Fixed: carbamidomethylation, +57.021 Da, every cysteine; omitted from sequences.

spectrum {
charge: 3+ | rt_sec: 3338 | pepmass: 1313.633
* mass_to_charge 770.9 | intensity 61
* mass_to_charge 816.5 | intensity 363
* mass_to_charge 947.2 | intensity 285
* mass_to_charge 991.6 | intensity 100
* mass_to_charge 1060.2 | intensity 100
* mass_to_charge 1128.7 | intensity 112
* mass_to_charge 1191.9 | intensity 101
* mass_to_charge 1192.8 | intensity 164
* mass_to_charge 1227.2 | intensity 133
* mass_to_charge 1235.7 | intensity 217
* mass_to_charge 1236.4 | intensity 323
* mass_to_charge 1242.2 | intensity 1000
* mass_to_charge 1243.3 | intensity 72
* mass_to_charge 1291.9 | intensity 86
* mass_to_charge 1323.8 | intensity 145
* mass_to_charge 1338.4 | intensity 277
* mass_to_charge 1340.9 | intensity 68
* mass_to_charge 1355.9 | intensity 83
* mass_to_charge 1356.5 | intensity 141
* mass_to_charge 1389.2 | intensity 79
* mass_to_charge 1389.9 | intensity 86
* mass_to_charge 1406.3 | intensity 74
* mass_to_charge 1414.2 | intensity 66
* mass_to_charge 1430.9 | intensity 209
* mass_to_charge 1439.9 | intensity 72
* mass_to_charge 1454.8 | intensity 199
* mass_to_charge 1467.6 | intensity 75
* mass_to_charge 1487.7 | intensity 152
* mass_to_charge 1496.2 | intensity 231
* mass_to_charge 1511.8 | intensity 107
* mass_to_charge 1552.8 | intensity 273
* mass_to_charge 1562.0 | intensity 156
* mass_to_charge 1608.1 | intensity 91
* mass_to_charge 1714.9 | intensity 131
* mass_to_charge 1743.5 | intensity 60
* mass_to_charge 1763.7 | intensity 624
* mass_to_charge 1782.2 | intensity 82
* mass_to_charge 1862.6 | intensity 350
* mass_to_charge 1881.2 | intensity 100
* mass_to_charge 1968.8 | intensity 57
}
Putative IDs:
  TLPTPM[Oxidation]MNIINGGSHADNSIDFQEFMIMPVGAPTFK picked at isotope +1	unlikely
  TLPTPM[Oxidation]MNIIN[Deamidated]GGSHADNSIDFQEFMIMPVGAPTFK	unlikely
  TLPTPMM[Oxidation]NIINGGSHADNSIDFQ[Deamidated]EFMIMPVGAPTFK	unlikely
  TLPTPM[Oxidation]MNIINGGSHADN[Deamidated]SIDFQEFMIMPVGAPTFK	unlikely
Peaks accounted for, assuming the first: 816.5 = y(8), 947.2 = y(9), 1060.2 = y(10), 1467.6 = y(13), 1763.7 = y(32)++, 1862.6 = y(34)++, 1356.5 = b(13), 1236.4 = b(23)++, 1439.9 = b(26)++, 1496.2 = b(27)++, 1562.0 = b(28)++, 1552.8 = b(28)-H2O++, 1242.2 = b(11) or y(34)+++, 1338.4 = y(12) or b(13)-H2O, 1430.9 = b(26)-H2O++ or b(26)-NH3++, 1714.9 = y(31)++ or b(32)-H2O++

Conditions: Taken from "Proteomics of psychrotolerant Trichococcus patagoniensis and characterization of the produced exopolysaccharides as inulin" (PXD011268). Species sampled: Trichococcus patagoniensis. The digestion used trypsin. MS instrument: LTQ Orbitrap | fragmentation: CID. Fragment tolerance: 0.5 m/z.